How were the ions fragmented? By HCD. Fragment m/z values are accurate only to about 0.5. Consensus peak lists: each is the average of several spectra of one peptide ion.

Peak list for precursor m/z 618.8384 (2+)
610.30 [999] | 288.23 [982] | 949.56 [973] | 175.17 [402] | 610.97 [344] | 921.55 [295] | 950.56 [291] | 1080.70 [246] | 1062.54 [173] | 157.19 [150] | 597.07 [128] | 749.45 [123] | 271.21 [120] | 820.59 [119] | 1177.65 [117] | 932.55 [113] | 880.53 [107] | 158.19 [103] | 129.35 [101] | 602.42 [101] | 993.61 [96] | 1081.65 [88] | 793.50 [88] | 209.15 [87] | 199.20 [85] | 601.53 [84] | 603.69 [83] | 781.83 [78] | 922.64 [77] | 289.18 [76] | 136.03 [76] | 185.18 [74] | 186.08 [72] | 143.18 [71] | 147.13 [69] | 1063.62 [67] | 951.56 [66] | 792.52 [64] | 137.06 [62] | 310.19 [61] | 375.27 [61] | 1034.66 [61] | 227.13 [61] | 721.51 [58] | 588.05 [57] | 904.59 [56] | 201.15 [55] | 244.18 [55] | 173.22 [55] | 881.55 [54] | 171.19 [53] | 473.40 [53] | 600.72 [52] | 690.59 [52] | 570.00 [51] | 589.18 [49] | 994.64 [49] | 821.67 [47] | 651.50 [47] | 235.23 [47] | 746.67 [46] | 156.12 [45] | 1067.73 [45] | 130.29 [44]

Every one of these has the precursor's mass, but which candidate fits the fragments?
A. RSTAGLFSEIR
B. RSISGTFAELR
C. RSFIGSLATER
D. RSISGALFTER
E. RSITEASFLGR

B, sequence RSISGTFAELR.

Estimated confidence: very high, 99%
Interpreted peaks: 175.17 = y1; 288.23 = y2; 793.50 = y7; 880.53 = y8; 993.61 = y9; 1080.70 = y10; 244.18 = b2; 602.42 = b6; 749.45 = b7; 820.59 = b8; 949.56 = b9; 1062.54 = b10; 157.19 = y1-18; 271.21 = y2-17; 227.13 = b2-17; 932.55 = b9-17; 473.40 = a5; 721.51 = a7; 792.52 = a8; 921.55 = a9; 1034.66 = a10; 610.30 = prec-18(2+); 821.67 = b8 iso1; 881.55 = y8 iso1; 950.56 = b9 iso1; 994.64 = y9 iso1; 1081.65 = y10 iso1